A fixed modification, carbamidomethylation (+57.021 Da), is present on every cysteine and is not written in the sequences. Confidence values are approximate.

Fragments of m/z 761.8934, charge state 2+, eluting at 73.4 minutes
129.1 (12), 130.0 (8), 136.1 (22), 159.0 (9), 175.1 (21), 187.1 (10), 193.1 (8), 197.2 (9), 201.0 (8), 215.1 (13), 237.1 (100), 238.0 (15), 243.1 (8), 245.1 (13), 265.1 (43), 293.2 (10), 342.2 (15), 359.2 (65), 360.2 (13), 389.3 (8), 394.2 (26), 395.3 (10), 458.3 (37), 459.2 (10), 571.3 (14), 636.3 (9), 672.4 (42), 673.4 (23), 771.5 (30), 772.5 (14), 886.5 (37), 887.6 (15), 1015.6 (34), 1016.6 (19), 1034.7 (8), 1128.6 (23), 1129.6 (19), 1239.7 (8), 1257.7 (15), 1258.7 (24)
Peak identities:
136.1 → imm Y
175.1 → y1
237.1 → a2
245.1 → y2-NH3
265.1 → b2
342.2 → y3-NH3
359.2 → y3
360.2 → y3 iso1
394.2 → b3
395.3 → b3 iso1
458.3 → y4
459.2 → y4 iso1
571.3 → y5
636.3 → b5
672.4 → y6
673.4 → y6 iso1
771.5 → y7
772.5 → y7 iso1
886.5 → y8
887.6 → y8 iso1
1015.6 → y9
1016.6 → y9 iso1
1128.6 → y10
1129.6 → y10 iso1
1239.7 → y11-H2O
1257.7 → y11
Sequence: TYELEDVTIVPSR via the M+1 peak 90%
Mods: none; Monoisotopic mass: 1520.7722 Da; Precursor neutral mass: 1521.772 Da (M+1 peak); Residues the ladder does not order: T1-Y2, P11-S12

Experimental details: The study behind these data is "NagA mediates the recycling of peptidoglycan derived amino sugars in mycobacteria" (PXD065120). The sample is from Mycolicibacterium smegmatis. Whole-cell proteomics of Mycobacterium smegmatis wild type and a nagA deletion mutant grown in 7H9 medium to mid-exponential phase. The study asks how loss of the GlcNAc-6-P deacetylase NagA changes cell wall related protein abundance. Sample details: material: whole cells; medium: Middlebrook 7H9; time: mid-exponential phase (OD600 0.8); genotype: nagA deletion mutant. For digestion, trypsin was used. The mass spectrometer used for acquisition was Orbitrap Fusion. Fragment tolerance: 0.5 m/z.